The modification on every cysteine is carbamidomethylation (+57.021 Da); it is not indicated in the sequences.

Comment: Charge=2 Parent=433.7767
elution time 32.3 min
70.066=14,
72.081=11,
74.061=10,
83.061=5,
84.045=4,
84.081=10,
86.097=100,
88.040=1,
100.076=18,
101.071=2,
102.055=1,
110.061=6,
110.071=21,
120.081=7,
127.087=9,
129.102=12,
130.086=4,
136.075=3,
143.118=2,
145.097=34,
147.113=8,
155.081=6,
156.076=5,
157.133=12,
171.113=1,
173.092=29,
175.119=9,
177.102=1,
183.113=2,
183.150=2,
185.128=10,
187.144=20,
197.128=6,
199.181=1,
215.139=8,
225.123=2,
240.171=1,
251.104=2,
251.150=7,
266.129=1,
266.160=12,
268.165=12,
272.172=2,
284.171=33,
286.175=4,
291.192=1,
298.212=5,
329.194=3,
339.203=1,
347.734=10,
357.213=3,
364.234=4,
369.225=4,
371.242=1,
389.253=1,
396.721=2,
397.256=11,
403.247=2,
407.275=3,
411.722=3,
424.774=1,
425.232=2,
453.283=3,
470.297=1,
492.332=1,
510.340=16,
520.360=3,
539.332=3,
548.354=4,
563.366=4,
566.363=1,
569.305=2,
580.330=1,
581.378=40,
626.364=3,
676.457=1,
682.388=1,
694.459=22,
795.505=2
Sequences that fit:
* ATLALLHK: secure, 99%
PTMs: none | Elemental formula: C40H71N11O10 | Calculated monoisotopic mass: 865.5385 Da | Error: +0.4 ppm | Intensity explained: 75% | Order taken from the database: none
Peak identities:
immonium L/I 86.10
y5+ 581.38
a2+ 145.10
y2+ 284.17
b2+ 173.09
y6+ 694.46
immonium H 110.07
int. TL-CO 187.14
y4+ 510.34
b3-H2O+ 268.17
int. LA-CO 157.13
y2-H2O+ 266.16
y1-H2O+ 129.10
y3+ 397.26
y6++ 347.73
immonium K-NH3 84.08
immonium T 74.06
int. LA 185.13
y1+ 147.11
int. TL 215.14
int. LH 251.15
b2-H2O+ 155.08
int. TL-H2O 197.13
int. LAL 298.21
int. LLH 364.23
b3+ 286.18
y1-NH3+ 130.09
b4+ 357.21
y7+ 795.51
y4-H2O+ 492.33
y7-H2O++ 389.25
prec-H2O++ 424.77
y5++ 291.19
b4-H2O+ 339.20
b5+ 470.30

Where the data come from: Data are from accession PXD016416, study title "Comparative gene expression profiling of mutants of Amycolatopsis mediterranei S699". organism=Amycolatopsis mediterranei S699. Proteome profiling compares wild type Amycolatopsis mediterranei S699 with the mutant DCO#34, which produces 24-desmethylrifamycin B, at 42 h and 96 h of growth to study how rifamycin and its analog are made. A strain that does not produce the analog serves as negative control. Proteolysis: trypsin. Note that the instrument was Q Exactive.